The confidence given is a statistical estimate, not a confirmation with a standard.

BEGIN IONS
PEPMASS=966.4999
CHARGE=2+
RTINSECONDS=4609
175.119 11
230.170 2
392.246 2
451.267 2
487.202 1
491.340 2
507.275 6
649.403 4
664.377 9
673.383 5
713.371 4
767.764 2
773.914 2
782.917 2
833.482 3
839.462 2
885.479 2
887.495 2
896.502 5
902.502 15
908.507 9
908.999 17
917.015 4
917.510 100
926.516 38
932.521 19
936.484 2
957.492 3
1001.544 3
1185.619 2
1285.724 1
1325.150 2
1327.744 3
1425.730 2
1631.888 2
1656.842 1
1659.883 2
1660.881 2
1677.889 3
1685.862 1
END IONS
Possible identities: {"(tmtpro)-SDGLRS(ph)PGEVVYLR": "99%"}
Modified residues: a TMTpro tag on the N-terminus and phosphorylation on S6; Formula: C75[13C]7H136N21[15N]2O28P; Calculated mass: 1930.9838 Da; Error: +0.7 ppm; Cleavages seen: 7 of 13; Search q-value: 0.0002; Precursor neutral mass: 1930.985 Da; Order not fixed by the main ion series: G3-R5, P7-E9, Y12-L13
Annotated peaks:
mz,ion
175.119,y1+
451.267,y3+
649.403,y5+
932.521,y8+
1425.730,y12+
713.371,y12++
392.246,b1+
507.275,b2+
833.482,b5+
1001.544,y9-H3PO4+
1327.744,y12-H3PO4+
664.377,y12-H3PO4++
902.502,b6-H3PO4+
1185.619,b9-H3PO4+
773.914,b12-H3PO4++
917.510,precursor-H3PO4++
957.492,precursor-H2O++

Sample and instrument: Sample source (organism): Mus musculus. Conditions of this sample: material: whole brain; time: postnatal day 21; extract: phosphopeptide immunoaffinity enrichment. The proteins were cleaved with trypsin. Peptides were fragmented with HCD and the spectra were recorded on Orbitrap Fusion.